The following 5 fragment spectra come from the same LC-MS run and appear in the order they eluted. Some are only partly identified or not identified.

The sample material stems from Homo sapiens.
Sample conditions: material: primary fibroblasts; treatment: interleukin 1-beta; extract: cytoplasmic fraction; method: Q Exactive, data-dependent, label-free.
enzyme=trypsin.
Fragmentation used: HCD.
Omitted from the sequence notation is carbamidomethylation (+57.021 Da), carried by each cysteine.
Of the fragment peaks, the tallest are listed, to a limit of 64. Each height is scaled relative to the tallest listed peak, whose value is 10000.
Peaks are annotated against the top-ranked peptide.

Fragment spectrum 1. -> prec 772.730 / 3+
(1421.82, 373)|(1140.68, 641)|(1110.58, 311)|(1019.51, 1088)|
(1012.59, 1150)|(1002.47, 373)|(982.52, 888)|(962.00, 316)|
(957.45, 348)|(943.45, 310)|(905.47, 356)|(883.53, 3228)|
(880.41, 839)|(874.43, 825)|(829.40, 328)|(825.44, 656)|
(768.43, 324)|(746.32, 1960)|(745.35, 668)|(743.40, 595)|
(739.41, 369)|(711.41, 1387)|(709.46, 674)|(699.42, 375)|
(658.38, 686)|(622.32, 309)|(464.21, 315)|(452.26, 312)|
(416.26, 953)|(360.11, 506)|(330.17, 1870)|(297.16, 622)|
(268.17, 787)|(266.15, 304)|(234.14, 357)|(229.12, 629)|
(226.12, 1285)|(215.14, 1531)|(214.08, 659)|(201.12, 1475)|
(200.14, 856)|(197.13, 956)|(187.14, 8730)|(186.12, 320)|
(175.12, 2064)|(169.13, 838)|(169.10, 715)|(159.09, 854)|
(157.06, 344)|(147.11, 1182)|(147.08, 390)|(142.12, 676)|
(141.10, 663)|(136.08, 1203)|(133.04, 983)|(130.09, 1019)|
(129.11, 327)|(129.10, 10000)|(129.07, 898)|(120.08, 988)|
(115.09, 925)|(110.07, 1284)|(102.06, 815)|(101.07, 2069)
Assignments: 175.12 = y1; 416.26 = y4; 658.38 = y6; 883.53 = y8; 1012.59 = y9; 1140.68 = y10; 743.40 = y13²⁺; 215.14 = b2; 330.17 = b3; 1421.82 = y13-CH4SO; 711.41 = y13-CH4SO²⁺; 197.13 = b2-H2O; 187.14 = a2; 102.06 = immonium E; 129.11 = immonium R; 133.04 = immonium C(cam)
Best hit: TIDLCNNPM[+15.9949]TKEPKLEAAVR 0.90

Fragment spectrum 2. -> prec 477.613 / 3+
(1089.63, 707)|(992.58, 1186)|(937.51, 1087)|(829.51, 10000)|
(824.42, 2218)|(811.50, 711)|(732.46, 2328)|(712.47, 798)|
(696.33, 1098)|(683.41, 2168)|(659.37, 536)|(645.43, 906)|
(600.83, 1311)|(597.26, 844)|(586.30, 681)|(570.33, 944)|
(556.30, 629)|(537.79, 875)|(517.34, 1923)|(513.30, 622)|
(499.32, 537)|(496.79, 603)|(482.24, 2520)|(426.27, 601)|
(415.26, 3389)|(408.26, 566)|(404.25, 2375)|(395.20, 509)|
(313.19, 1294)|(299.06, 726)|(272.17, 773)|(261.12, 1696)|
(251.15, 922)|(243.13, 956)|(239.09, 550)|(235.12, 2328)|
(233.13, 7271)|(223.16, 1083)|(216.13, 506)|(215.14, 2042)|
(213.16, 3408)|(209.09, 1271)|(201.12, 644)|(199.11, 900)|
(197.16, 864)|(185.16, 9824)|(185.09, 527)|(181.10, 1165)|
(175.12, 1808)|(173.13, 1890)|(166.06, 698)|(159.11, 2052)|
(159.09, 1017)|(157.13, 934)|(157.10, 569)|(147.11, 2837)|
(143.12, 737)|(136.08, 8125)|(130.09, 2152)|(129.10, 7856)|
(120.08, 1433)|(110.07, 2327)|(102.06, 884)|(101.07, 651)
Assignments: 147.11 = y1; 159.11 = y3²⁺; 404.25 = y4; 517.34 = y5; 645.43 = y6; 732.46 = y7; 829.51 = y8; 415.26 = y8²⁺; 992.58 = y9; 496.79 = y9²⁺; 1089.63 = y10; 213.16 = b2; 129.10 = y1-H2O; 130.09 = y1-NH3; 499.32 = y5-H2O; 811.50 = y8-H2O; 600.83 = y11-H2O²⁺; 185.16 = a2; 157.10 = internal PS-CO; 173.13 = internal LS-CO; 185.09 = internal PS; 201.12 = internal LS; 215.14 = internal LE-CO; 216.13 = internal SK; 233.13 = internal PY-CO; 243.13 = internal LE; 261.12 = internal PY; 313.19 = internal PSK; 426.27 = internal PSKL; 513.30 = internal PSKLS; 570.33 = internal PSKLSG; 102.06 = immonium E; 136.08 = immonium Y
Best hit: VLEPYPSKLSGLK 0.99

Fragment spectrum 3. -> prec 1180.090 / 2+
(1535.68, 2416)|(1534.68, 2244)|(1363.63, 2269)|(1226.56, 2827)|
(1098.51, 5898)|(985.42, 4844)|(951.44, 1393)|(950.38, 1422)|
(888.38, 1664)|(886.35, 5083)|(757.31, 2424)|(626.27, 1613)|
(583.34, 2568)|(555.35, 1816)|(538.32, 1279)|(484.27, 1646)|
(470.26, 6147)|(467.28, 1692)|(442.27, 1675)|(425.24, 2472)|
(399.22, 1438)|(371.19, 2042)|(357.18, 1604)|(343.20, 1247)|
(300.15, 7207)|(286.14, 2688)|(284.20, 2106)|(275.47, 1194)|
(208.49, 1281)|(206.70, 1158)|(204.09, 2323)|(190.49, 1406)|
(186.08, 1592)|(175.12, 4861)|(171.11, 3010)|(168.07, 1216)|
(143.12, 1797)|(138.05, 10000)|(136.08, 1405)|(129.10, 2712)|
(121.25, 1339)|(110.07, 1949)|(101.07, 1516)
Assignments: 175.12 = y1; 626.27 = y4; 757.31 = y5; 886.35 = y6; 985.42 = y7; 1098.51 = y8; 1226.56 = y9; 1363.63 = y10; 1534.68 = y12; 171.11 = b2; 300.15 = b3; 399.22 = b4; 470.26 = b5; 583.34 = b6; 143.12 = a2; 442.27 = a5; 555.35 = a6; 284.20 = internal VAL; 286.14 = internal GEV; 357.18 = internal GEVA; 101.07 = immonium Q; 110.07 = immonium H; 136.08 = immonium Y; 1535.68 = y12 isotope
Best hit: LGEVALLQGNHQIVEMCYQR as its M+1 isotope 0.90

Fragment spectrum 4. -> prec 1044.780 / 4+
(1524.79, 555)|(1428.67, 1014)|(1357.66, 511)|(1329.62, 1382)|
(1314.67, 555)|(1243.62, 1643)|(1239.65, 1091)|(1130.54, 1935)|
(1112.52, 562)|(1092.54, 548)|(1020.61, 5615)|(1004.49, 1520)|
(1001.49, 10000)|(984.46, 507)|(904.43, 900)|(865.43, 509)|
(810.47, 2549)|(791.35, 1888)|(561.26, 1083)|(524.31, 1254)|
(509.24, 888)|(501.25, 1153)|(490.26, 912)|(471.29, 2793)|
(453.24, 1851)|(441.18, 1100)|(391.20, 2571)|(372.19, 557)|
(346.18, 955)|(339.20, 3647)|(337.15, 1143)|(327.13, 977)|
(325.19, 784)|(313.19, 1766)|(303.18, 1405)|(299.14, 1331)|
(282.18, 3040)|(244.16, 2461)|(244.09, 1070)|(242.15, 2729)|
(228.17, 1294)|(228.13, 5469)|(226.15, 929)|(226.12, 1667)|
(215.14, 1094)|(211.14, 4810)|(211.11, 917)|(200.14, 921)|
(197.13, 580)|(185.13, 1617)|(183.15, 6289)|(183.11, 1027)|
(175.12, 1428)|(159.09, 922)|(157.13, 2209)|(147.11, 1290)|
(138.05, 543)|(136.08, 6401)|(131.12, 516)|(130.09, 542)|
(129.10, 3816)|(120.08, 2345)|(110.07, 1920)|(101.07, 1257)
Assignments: 175.12 = y1; 303.18 = y2; 561.26 = y4; 791.35 = y6; 904.43 = y7; 1001.49 = y8; 501.25 = y8²⁺; 1130.54 = y9; 1243.62 = y10; 1314.67 = y11; 1524.79 = y13; 244.09 = b2; 372.19 = b3; 1092.54 = b19²⁺; 984.46 = y8-NH3; 1112.52 = y9-H2O; 453.24 = b4-H2O; 242.15 = internal AAV; 282.18 = internal PLA; 339.20 = internal PLQ; 524.31 = internal PLALE; 101.07 = immonium Q; 120.08 = immonium F
Best hit: ENKVPEELQDKEFAAVLQDEPLQPLALEPLTEEEQR as its M+1 isotope 0.70; or ENKVPEELQDKEFAAVLQDEPLQ[+0.9840]PLALEPLTEEEQR 0.15

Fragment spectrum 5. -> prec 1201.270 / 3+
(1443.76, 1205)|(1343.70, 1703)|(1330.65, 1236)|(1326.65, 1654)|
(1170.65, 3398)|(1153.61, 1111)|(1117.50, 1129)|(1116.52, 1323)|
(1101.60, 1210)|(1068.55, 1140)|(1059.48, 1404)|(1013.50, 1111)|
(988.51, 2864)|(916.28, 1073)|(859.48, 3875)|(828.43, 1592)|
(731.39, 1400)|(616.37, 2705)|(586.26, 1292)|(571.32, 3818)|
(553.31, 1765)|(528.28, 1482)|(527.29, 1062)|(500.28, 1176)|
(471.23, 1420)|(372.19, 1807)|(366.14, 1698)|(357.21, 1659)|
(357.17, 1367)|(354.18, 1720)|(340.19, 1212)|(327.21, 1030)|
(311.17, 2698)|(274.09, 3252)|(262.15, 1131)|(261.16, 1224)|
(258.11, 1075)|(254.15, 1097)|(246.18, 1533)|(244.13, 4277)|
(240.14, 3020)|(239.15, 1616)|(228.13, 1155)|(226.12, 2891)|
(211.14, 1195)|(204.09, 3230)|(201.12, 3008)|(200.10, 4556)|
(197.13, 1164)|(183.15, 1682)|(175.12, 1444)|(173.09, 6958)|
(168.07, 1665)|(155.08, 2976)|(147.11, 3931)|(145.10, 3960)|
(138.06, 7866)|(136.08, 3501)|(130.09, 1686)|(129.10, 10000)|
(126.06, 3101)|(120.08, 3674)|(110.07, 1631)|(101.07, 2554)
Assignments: 147.11 = y1; 246.18 = y2; 616.37 = y5; 731.39 = y6; 859.48 = y7; 988.51 = y8; 1101.60 = y9; 1343.70 = y11; 173.09 = b2; 244.13 = b3; 372.19 = b4; 500.28 = b5; 571.32 = b6; 828.43 = b8; 1059.48 = b10; 1116.52 = b11; 1326.65 = b13; 129.10 = y1-H2O; 130.09 = y1-NH3; 357.21 = y3-H2O; 155.08 = b2-H2O; 226.12 = b3-H2O; 354.18 = b4-H2O; 553.31 = b6-H2O; 145.10 = a2; 183.15 = internal PL-CO; 200.10 = internal AQ; 201.12 = internal LS; 211.14 = internal PL; 228.13 = internal VQ; 258.11 = internal QE; 340.19 = internal PLE; 357.17 = internal NLE; 471.23 = internal PLEM; 586.26 = internal PLEMD; 101.07 = immonium Q
Best hit: TAAQKAQEACGPLEMDSALSVVQNLEKDLQEVK as its M+1 isotope 0.90